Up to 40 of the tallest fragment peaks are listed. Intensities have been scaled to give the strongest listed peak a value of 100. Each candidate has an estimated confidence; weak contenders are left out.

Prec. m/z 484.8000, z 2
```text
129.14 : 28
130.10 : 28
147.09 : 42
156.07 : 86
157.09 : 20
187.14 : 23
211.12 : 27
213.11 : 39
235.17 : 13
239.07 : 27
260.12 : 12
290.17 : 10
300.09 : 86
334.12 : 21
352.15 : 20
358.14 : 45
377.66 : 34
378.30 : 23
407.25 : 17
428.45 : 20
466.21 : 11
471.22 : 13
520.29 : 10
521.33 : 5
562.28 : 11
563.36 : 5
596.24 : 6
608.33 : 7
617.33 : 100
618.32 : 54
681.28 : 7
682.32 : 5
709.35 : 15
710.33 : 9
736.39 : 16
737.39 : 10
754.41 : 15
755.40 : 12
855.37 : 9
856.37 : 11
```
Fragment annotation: 147.09 y1 | 260.12 y2 | 407.25 y3 | 520.29 y4 | 617.33 y5 | 754.41 y6 | 377.66 y6 2+ | 855.37 y7 | 428.45 y7 2+ | 352.15 b3 | 562.28 b5 | 709.35 b6 | 129.14 y1-H2O | 130.10 y1-NH3 | 736.39 y6-H2O | 334.12 b3-H2O | 187.14 a2 | 681.28 a6 | 521.33 y4 iso1 | 563.36 b5 iso1 | 618.32 y5 iso1 | 710.33 b6 iso1
Top hit: ITHPLFIK, confident, 99%
Chemical formula: C48H77N11O10 | Theoretical neutral mass: 967.5855 Da | Precursor mass error: -0.0 ppm | Matched intensity: 53% | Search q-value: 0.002 | From protein: Propionyl-CoA carboxylase alpha chain, mitochondrial (pcca.L, A0A1L8HH71) | Location: 485-492 | Observed mass: 967.585 Da | Stretches of unproven order: none

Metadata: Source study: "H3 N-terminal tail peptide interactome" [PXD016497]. The biological material was derived from Xenopus laevis. Sample details: material: egg extract; extract: biotinylated H3.3 N-terminal tail peptide pull-down, streptavidin beads. Protein cleavage by trypsin. For these measurements the instrument was Orbitrap Fusion and fragmentation was done by HCD. MS2 resolution: low (0.5 m/z tolerance).